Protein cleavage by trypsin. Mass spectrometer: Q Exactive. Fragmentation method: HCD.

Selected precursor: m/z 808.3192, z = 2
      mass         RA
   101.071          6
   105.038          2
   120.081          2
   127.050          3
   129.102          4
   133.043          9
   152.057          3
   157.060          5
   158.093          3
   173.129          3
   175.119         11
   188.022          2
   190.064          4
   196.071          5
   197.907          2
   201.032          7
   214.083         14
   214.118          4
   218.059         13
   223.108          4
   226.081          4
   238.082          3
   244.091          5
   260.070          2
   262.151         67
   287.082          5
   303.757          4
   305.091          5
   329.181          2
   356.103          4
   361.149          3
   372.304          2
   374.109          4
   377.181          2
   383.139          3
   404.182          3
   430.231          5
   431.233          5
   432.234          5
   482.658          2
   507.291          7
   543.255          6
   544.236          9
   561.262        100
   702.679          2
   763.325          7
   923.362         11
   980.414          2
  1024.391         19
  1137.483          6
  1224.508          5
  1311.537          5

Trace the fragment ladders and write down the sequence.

Given a precursor m/z of 808.3192 and a charge of 2+, the neutral mass equals 1614.624 Da.

Take water plus a proton (19.018) as the start and read the y series from the C-terminus:
y1 175.119: +156.101 = R
y2 262.151: +87.032 = S
y3 377.181: +115.030 = D
y5 561.262: +184.081 = a gap that fits P + S (order open)
y7 763.325: +202.063 = a gap that fits A + M, or D + S (order open)
y8 923.362: +160.037 = C(+57.02)
y9 1024.391: +101.029 = T
y10 1137.483: +113.092 = L/I
y11 1224.508: +87.025 = S
y12 1311.537: +87.029 = S
Interval from the last y ion to the full peptide (MH+): 304.09 = a gap that this step does not resolve

We read the b series from the N-terminus, starting from a proton (1.007):
b2 218.059: +217.052 = a gap that fits C(+57.02) + G (order open)
b3 305.091: +87.032 = S

Putting the steps together: [gap 217.052]SSSLTC[Carbamidomethyl][gap 202.063][gap 184.081]DSR. This is not a full sequence. L = Leu or Ile.

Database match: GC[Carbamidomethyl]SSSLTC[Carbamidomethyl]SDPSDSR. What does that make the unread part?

217.052 = GC[Carbamidomethyl] (calculated 217.052)
202.063 = SD (calculated 202.059)
184.081 = PS (calculated 184.085)
Whole peptide: calculated 1614.625 Da, measured 1614.624.

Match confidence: confident, 99%
Fragment annotation: 175.119 y1; 262.151 y2; 377.181 y3; 561.262 y5; 763.325 y7; 923.362 y8; 1024.391 y9; 1137.483 y10; 1224.508 y11; 1311.537 y12; 218.059 b2; 305.091 b3; 158.093 y1-NH3; 543.255 y5-H2O; 544.236 y5-NH3; 287.082 b3-H2O; 374.109 b4-H2O; 190.064 a2; 133.043 C(cam) immonium